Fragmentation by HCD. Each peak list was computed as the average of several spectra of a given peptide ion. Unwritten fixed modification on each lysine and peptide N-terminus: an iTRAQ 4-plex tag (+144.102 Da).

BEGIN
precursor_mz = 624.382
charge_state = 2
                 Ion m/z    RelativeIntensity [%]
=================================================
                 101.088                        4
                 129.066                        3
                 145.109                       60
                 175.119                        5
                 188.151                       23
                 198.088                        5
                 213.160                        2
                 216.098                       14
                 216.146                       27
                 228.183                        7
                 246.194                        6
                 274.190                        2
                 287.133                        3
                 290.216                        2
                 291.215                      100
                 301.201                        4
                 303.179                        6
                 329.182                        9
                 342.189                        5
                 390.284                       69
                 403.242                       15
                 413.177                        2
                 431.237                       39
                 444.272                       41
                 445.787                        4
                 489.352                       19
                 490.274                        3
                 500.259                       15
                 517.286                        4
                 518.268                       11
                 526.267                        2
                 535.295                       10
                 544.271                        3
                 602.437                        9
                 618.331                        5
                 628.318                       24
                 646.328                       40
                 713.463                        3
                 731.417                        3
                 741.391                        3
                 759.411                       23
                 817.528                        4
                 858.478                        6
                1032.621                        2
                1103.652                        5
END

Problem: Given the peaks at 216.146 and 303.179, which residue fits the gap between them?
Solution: The spacing comes out at 87.033. That corresponds to serine (S), residue mass 87.032.

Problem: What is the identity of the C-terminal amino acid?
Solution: It is lysine (K).

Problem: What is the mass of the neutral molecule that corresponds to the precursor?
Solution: Multiplying (m/z − 1.00728) by 2 gives a neutral mass of 1246.749 Da.

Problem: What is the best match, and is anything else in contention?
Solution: ASGASQLVVK
Assignment confidence: secure, 99%

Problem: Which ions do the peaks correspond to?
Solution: 291.215 = y1, 390.284 = y2, 145.109 = whole tag, 646.328 = b6, 431.237 = b4, 216.146 = b1, 628.318 = b6-H2O, 188.151 = a1, 759.411 = b7, 489.352 = y3, 403.242 = a4, 500.259 = b5-H2O, 216.098 = int. SQ, 518.268 = b5, 329.182 = int. SQL, 602.437 = y4, 858.478 = b8, 303.179 = b2, 342.189 = b3-H2O, 198.088 = int. SQ-H2O, 618.331 = a6, 817.528 = y6, 731.417 = a7, 490.274 = a5, 713.463 = y5-NH3, 287.133 = int. ASQ, 129.066 = int. GA, 1032.621 = y9, 274.190 = y1-NH3, 213.160 = int. LV

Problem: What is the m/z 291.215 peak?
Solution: Peak m/z 291.215 -> y1: the last residue (K), charge 1+.